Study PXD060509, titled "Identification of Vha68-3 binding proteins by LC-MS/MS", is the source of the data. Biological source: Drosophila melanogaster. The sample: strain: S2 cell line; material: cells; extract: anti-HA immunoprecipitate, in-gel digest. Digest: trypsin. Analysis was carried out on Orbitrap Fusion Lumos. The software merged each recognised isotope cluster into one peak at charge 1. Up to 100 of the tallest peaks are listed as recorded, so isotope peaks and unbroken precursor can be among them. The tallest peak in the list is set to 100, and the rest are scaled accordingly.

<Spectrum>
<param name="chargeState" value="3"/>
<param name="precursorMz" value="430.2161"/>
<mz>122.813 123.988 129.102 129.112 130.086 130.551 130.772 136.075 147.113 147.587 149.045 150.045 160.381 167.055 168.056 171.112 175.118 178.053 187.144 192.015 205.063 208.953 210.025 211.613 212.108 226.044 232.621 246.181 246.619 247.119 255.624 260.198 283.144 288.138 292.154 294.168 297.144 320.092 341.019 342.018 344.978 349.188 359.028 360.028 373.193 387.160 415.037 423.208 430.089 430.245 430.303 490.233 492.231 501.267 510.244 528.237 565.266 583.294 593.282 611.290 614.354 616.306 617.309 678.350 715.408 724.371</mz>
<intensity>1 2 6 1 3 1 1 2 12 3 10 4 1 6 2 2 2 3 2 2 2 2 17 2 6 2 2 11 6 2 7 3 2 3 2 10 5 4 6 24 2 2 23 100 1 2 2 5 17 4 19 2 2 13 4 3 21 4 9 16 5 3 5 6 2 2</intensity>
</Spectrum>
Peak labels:
y(1) +K	147.113
y(2) +V	246.181
y(5) +GM(+15.99)D	565.266
y(6) +L	678.350
b(2) +RH	294.168
b(2) 2+	147.587
b(3) +E	423.208
b(3) 2+	212.108
b(4) +S	510.244
b(4) 2+	255.624
b(5) +T	611.290
b(6) +L	724.371
y(1)-H2O	129.102
y(1)-NH3	130.086
y(4)-H2O	490.233
y(5)-CH4SO	501.267
y(6)-CH4SO	614.354
b(4)-H2O	492.231
b(4)-H2O 2+	246.619
b(5)-H2O	593.282
b(5)-H2O 2+	297.144
a(1)	129.112
a(5)	583.294
int. GM(+15.99)D	320.092
b(4)-H2O 2+ isotope	247.119
First choice: RHESTLGM(+15.99)DVK, firm
Formula: C52H89N17O19S
Calculated mass: 1287.6241 Da
Matched intensity: 36%
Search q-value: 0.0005
Precursor neutral mass: 1287.626 Da